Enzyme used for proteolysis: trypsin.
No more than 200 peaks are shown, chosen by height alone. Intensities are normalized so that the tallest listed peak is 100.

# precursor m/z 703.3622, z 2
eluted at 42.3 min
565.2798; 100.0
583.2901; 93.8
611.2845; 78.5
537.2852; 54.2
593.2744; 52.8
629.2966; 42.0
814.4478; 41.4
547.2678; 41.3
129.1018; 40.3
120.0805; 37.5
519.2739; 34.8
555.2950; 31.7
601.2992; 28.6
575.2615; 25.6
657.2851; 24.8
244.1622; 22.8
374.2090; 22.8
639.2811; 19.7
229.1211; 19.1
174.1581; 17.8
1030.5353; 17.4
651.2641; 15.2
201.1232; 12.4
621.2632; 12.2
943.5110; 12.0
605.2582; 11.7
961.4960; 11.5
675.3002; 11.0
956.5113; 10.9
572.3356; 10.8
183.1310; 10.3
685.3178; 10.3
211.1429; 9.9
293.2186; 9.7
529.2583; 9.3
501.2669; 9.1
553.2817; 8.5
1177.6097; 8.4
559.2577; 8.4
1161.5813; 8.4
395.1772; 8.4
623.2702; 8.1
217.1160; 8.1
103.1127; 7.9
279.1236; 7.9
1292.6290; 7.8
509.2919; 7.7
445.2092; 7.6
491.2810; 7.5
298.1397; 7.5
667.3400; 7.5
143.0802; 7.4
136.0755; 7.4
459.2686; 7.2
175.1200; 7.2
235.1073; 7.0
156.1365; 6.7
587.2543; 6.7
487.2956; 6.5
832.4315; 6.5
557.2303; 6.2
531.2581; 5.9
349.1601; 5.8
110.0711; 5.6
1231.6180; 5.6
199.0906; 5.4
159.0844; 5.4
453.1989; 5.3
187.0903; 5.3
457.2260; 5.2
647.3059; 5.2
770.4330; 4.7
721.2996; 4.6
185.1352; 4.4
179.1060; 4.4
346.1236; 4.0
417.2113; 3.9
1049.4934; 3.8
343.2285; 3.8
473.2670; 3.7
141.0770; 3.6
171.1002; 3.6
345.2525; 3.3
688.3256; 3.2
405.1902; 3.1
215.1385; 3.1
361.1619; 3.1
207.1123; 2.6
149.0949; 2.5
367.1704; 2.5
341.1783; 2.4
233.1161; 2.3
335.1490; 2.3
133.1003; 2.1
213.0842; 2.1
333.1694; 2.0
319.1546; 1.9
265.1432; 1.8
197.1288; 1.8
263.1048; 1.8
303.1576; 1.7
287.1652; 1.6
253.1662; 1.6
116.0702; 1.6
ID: IDFSEEITQVPK
Confidence: probable, 90%
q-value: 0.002; Residues the ladder does not order: T8-Q9, P11-K12
Matched peaks:
120.0805 Imm-F
129.1018 y1-H2O
201.1232 a2
229.1211 b2
244.1622 y2
343.2285 y3
445.2092 b4-H2O
572.3356 y5
721.2996 b6
814.4478 y7
943.5110 y8
1030.5353 y9
1177.6097 y10
1292.6290 y11